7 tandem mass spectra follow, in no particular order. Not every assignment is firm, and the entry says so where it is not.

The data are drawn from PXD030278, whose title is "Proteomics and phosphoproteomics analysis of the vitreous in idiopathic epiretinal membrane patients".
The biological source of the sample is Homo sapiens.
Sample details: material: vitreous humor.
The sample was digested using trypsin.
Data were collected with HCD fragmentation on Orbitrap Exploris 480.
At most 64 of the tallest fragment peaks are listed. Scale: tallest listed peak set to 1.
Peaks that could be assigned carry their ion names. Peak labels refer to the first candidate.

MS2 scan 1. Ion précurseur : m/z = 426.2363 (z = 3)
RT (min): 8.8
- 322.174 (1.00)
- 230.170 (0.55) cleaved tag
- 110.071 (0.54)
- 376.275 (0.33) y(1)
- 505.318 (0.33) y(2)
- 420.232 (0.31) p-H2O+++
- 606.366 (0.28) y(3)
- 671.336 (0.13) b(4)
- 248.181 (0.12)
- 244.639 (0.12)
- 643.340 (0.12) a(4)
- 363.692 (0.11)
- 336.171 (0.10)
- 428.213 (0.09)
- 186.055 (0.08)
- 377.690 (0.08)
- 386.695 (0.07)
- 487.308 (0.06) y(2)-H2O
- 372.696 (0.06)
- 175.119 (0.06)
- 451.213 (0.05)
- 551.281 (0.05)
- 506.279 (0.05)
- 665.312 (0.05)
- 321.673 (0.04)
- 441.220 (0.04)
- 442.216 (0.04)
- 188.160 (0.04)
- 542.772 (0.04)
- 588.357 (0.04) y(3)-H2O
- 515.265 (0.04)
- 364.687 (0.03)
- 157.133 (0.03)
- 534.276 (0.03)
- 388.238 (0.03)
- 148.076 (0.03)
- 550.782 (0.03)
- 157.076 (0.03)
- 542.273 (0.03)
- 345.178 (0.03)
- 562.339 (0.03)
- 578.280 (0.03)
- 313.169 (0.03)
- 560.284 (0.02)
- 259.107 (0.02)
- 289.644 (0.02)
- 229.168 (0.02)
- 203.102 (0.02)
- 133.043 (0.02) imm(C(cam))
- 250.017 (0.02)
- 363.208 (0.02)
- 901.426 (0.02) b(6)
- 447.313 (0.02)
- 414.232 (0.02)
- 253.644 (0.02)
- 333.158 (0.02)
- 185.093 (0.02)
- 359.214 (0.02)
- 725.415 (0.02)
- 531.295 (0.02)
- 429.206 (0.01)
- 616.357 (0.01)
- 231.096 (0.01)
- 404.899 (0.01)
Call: (tmt)-E(-h2o)C(cam)AVTEK(tmt) (confidence 50%); or other (confidence 50%)

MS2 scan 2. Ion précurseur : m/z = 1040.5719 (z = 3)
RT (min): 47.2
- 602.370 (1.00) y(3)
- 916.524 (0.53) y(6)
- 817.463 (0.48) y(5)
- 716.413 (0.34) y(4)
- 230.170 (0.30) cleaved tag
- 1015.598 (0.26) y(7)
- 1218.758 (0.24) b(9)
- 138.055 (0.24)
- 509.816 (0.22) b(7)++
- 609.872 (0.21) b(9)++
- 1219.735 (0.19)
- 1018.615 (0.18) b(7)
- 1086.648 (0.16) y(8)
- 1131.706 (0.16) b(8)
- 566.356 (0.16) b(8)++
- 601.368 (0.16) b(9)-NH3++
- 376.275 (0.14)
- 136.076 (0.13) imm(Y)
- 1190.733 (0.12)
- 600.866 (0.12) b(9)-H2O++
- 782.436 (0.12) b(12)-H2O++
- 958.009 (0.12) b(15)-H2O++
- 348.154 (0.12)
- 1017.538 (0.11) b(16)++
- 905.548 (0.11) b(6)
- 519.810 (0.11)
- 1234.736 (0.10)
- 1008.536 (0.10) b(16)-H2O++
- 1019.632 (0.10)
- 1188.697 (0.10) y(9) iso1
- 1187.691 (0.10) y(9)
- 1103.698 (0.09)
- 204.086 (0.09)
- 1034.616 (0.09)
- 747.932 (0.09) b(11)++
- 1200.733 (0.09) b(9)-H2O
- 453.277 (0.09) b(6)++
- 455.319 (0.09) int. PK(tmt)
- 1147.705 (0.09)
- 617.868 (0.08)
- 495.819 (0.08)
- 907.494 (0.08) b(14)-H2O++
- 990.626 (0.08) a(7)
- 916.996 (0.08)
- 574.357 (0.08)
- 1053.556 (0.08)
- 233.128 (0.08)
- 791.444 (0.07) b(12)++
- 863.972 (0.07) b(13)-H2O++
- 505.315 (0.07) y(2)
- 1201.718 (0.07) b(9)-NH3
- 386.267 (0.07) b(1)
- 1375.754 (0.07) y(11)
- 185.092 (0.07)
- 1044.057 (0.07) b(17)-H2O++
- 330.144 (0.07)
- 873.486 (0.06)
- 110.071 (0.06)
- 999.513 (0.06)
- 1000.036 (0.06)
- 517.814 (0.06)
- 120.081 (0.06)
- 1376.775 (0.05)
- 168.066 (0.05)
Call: (tmt)-RYTIAALLSP(ox)YSYSTTAVVTNPK(tmt)E (confidence 75%); or other (confidence 25%)

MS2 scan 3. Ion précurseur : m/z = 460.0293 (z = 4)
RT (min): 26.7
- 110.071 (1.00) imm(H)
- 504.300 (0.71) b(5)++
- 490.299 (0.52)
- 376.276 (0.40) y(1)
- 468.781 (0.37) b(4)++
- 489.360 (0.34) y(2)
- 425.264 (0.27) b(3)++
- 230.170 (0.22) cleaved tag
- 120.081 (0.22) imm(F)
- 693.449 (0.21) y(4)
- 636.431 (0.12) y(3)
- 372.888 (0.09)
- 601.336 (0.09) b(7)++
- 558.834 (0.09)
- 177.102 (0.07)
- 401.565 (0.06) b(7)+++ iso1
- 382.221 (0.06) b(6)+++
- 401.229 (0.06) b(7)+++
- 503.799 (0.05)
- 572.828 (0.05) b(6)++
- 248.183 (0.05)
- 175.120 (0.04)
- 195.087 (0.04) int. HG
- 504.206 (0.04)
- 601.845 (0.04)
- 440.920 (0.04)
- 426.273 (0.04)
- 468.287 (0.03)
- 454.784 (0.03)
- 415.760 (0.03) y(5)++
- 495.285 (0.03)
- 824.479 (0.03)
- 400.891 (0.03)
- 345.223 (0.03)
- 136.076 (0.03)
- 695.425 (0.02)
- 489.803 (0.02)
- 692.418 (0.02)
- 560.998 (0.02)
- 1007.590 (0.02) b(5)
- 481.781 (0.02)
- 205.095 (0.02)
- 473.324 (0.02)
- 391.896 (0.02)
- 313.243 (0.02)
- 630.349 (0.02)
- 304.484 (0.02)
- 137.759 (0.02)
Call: (tmt)-FK(tmt)DSAHGFLK(tmt) (confidence 99%)

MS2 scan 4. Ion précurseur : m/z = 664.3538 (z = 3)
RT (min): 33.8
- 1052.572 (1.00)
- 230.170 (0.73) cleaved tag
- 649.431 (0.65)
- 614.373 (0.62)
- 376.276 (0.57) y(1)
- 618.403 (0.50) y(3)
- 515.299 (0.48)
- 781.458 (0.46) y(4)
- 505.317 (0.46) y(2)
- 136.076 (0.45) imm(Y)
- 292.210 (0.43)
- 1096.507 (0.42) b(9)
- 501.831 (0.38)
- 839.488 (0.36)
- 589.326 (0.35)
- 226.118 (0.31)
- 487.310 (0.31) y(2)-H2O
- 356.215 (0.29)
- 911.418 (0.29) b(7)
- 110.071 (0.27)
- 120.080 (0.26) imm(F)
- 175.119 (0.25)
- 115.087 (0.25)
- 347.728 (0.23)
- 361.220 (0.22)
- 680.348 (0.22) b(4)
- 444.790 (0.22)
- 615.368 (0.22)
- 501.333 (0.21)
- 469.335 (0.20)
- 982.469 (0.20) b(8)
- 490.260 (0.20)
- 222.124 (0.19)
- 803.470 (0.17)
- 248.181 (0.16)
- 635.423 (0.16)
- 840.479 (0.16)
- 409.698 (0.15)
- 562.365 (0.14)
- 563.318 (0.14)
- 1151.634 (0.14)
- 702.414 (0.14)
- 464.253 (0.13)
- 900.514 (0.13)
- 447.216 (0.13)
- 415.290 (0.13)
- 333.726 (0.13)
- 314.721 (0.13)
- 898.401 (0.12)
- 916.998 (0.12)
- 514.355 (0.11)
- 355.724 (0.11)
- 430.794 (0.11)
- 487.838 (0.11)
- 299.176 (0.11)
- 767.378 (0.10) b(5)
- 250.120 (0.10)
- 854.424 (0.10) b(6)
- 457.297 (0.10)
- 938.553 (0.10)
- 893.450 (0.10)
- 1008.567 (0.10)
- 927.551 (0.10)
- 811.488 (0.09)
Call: (tmt)-SFTDSSGANIYLEK(tmt) selected as M+1 (confidence 98%)

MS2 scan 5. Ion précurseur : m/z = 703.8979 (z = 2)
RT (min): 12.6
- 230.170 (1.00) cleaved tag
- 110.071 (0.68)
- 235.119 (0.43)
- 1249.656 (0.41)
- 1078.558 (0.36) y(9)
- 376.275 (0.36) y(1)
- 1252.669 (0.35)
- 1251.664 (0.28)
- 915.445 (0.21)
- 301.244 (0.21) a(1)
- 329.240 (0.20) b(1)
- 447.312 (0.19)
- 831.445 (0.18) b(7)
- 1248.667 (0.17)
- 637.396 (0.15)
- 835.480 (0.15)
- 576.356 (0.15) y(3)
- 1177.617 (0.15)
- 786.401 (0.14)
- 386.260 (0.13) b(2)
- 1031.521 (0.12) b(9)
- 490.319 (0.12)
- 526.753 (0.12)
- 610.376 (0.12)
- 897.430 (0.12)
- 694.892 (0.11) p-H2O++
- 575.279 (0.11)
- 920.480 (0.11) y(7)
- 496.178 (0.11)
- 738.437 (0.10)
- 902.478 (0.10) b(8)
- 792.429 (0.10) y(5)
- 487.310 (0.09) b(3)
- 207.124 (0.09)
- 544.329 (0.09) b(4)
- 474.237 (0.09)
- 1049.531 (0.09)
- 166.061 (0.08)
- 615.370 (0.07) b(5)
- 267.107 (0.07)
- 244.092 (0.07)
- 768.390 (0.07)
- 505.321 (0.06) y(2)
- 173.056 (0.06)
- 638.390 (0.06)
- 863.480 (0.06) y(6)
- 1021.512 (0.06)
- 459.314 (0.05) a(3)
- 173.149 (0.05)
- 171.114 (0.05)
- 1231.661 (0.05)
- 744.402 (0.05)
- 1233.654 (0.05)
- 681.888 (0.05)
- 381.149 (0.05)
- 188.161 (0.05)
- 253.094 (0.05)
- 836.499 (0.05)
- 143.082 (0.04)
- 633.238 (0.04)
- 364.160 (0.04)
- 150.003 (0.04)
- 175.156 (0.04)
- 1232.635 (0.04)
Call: (tmt)-VGTGASEAEK(tmt) (confidence 99%)

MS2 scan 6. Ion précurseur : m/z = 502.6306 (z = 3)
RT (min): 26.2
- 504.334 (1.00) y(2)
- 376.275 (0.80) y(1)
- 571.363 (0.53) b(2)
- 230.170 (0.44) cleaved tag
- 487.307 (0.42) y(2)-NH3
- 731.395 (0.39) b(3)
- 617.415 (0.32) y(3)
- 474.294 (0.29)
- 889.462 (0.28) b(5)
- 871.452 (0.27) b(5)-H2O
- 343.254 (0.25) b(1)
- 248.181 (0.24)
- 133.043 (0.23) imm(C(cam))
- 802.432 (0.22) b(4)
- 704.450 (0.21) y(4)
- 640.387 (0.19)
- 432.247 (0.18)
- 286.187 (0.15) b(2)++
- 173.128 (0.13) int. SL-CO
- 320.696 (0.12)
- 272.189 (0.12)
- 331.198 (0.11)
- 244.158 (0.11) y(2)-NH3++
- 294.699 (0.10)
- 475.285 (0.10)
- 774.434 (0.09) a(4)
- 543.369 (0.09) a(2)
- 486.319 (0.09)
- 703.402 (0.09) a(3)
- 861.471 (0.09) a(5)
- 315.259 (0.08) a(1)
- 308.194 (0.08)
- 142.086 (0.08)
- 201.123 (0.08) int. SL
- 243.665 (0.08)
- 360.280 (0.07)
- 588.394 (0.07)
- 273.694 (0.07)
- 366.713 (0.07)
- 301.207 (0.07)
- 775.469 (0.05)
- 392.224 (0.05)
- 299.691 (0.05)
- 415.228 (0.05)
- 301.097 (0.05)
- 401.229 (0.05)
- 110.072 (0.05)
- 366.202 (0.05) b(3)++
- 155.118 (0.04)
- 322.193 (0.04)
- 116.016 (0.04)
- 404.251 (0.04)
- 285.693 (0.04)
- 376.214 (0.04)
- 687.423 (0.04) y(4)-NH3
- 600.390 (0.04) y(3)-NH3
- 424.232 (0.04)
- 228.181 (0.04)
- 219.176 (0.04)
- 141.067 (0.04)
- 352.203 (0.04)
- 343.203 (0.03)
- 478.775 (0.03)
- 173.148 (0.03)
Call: (tmt)-LK(succ)C(cam)ASLQK(tmt) (confidence 90%)

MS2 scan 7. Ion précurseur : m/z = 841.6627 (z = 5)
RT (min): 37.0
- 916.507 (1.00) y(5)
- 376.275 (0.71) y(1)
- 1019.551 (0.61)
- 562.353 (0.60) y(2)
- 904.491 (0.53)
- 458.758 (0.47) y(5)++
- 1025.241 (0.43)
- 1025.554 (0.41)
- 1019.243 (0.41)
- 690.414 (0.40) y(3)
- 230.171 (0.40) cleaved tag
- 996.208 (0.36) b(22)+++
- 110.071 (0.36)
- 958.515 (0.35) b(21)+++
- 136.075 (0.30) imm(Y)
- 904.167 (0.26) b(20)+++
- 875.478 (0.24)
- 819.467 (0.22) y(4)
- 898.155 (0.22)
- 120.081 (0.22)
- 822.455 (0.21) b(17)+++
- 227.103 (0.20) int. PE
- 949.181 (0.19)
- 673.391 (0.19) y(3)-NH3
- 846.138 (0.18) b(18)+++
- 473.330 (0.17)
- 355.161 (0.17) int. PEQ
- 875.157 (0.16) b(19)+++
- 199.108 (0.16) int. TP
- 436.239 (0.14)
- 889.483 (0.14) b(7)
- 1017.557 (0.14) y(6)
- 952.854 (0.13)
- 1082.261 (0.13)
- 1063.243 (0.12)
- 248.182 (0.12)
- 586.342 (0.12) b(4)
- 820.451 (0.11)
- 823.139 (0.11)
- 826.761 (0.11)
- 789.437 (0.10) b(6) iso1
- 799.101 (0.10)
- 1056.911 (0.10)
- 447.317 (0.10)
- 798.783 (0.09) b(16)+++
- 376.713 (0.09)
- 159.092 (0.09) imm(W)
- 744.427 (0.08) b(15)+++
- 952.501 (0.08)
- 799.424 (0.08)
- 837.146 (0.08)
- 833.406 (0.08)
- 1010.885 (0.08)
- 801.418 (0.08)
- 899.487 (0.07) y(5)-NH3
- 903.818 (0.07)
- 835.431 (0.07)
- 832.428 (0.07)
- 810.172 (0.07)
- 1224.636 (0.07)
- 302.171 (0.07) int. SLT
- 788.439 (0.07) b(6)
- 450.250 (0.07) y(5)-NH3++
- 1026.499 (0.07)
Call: (tmt)-AGVETTTPSK(tmt)QSNNK(tmt)YAASSYLSLTPEQWK(tmt) selected as M+1 (confidence 95%)